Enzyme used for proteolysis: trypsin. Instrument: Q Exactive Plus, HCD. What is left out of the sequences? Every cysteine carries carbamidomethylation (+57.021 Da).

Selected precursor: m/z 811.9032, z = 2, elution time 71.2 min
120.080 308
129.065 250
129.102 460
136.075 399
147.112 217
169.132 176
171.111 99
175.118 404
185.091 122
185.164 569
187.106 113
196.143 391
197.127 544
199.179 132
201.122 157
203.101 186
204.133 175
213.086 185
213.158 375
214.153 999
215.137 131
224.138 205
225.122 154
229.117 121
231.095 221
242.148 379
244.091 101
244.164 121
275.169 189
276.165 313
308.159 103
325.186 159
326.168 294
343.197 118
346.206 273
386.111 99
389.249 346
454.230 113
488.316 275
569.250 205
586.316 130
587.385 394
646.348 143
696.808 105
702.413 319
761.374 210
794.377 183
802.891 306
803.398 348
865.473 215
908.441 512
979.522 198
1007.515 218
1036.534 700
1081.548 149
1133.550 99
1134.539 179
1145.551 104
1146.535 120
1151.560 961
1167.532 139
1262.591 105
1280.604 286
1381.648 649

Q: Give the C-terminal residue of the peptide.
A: That is arginine (R).

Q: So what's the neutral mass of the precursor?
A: 1621.792 Da, i.e. (m/z − 1.00728) × 2.

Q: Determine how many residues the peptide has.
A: It contains 14 residues.

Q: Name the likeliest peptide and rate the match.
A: QITEN[+0.9840]GNYDVVITR (secure, 99%)

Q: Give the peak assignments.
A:
- imm(Y), 136.075
- y1, 175.118
- int(VI-28), 185.164
- int(IT-18), 197.127
- int(TE-28), 203.101
- int(TE-18), 213.086
- int(VI), 213.158
- a2, 214.153
- int(IT), 215.137
- b2-18, 224.138
- b2-17, 225.122
- int(TE), 231.095
- b2, 242.148
- y2, 276.165
- b3-18, 325.186
- b3-17, 326.168
- b3, 343.197
- y3, 389.249
- b4-18, 454.230
- y4, 488.316
- b5-18, 569.250
- y5, 587.385
- y6, 702.413
- prec-18(2+), 802.891
- prec-18(2+) iso1, 803.398
- y7, 865.473
- y8, 979.522
- y9, 1036.534
- y10-18, 1133.550
- y10-17, 1134.539
- y10, 1151.560
- y11-18, 1262.591
- y11, 1280.604
- y12, 1381.648

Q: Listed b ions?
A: b2 and b3.

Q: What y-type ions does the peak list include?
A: y1, y2, y3, y4, y5, y6, y7, y8, y9, y10, y11 and y12.